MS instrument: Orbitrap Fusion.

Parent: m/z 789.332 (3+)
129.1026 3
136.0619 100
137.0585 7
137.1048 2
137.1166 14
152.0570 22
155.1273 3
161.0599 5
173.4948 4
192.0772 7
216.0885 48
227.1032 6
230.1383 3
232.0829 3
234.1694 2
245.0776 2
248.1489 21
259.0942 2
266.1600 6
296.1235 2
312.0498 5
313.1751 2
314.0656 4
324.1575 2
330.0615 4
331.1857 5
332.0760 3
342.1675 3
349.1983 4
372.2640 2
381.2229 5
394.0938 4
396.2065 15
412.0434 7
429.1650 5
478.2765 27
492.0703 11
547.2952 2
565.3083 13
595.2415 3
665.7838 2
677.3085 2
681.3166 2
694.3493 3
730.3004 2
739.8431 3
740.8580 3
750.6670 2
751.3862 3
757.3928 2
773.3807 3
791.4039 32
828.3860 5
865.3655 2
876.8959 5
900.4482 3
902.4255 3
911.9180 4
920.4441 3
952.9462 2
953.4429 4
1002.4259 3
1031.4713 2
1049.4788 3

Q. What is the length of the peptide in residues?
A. Length: 19 residues.

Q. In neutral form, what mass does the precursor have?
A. 2364.974 Da, calculated as (m/z − 1.00728) × 3.

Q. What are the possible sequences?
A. EK[Label:13C(6)15N(2)]T[Phospho]PS[Phospho]PK[Label:13C(6)15N(2)]EEDEEPESPPEK[Label:13C(6)15N(2)] (high, 99%)

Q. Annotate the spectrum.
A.
ion	m/z
y1	155.1273
y3	381.2229
y4	478.2765
y5	565.3083
y6	694.3493
y7	791.4039
y7^2	396.2065
y8	920.4441
y14^2	828.3860
b2	266.1600
y1-18	137.1166
y5-18	547.2952
y9-18	1031.4713
b2-18	248.1489
b3-98	349.1983
b3-18	429.1650
int(PPE)	324.1575

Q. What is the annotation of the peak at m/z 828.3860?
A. m/z 828.3860 is y14^2: the last 14 residues (PKEEDEEPESPPEK), charge 2+.

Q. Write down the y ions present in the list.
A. y1, y3, y4, y5, y6, y7, y8 and y14.

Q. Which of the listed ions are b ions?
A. b2.